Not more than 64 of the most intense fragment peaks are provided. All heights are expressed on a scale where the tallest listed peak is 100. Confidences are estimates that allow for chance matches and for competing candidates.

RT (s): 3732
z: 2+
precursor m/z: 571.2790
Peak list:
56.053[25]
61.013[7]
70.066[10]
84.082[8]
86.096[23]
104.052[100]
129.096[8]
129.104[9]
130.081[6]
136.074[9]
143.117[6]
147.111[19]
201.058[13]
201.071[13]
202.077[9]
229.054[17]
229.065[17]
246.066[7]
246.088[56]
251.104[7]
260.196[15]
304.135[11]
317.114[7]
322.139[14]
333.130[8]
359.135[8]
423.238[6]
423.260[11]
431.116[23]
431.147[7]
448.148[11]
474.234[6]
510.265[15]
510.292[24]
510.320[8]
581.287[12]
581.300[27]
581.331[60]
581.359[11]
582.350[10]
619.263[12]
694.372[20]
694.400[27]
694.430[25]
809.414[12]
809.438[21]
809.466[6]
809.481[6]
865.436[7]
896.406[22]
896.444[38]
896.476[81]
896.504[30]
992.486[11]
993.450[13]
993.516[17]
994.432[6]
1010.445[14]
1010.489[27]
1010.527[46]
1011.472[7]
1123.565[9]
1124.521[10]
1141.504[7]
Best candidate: MNSDIASYIK
Confidence in the match: 99%
Mods: none
Mass error: -4.4 ppm
Bonds covered: 9 of 9
Organism: Limosilactobacillus reuteri
Stretches of unproven order: none
What each peak is: {"84.082": "imm. K-NH3", "86.096": "imm. L/I", "104.052": "imm. M", "129.104": "y1-H2O", "136.074": "imm. Y", "147.111": "y1", "202.077": "int. NS", "229.065": "b2-NH3", "246.088": "b2", "251.104": "int. SY", "260.196": "y2", "317.114": "int. NSD", "322.139": "int. ASY", "333.130": "b3", "423.260": "y3", "431.116": "b4-NH3", "448.148": "b4", "510.292": "y4", "581.331": "y5", "694.400": "y6", "809.438": "y7", "896.476": "y8", "992.486": "y9-H2O", "993.516": "y9-NH3", "1010.527": "y9"}

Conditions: Recorded for this sample: organism: Lactobacillus reuteri; strain: ATCC 23272; material: cell pellet; time: 60 h growth; medium: MRS broth, anaerobic. Proteins were cut into peptides with trypsin. Measurements were performed with TripleTOF 5600 as the instrument.